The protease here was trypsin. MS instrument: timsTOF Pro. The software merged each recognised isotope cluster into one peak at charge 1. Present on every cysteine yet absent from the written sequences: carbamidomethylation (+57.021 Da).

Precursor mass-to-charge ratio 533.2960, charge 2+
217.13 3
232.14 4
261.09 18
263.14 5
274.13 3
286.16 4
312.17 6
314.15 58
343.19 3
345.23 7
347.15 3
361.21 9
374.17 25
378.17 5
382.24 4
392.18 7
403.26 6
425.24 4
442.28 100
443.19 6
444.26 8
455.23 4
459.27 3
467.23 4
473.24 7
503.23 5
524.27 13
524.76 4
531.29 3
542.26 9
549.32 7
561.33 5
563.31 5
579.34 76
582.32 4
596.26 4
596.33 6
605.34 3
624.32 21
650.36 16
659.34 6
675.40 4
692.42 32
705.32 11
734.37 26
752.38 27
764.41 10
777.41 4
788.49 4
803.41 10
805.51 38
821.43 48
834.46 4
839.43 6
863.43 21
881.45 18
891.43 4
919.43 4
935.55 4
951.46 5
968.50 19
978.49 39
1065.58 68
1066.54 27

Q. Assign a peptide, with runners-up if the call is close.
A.
1) MELLHPLGR: near certain

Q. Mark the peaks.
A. y2 = 232.14; y3 = 345.23; y4 = 442.28; y5 = 579.34; y6 = 692.42; y7 = 805.51; y7²⁺ = 403.26; b2 = 261.09; b3 = 374.17; b5 = 624.32; b7 = 834.46; y6-NH3 = 675.40; y7-NH3 = 788.49; y8-NH3²⁺ = 459.27; a5 = 596.33

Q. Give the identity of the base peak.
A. It is y4 at m/z 442.28: the last 4 residues (PLGR), charge 1+.

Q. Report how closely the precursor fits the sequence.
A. Expected m/z 533.2973; deviation -2.5 ppm.

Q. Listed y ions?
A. y2, y3, y4, y5, y6 and y7.

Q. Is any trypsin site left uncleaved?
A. No missed cleavages.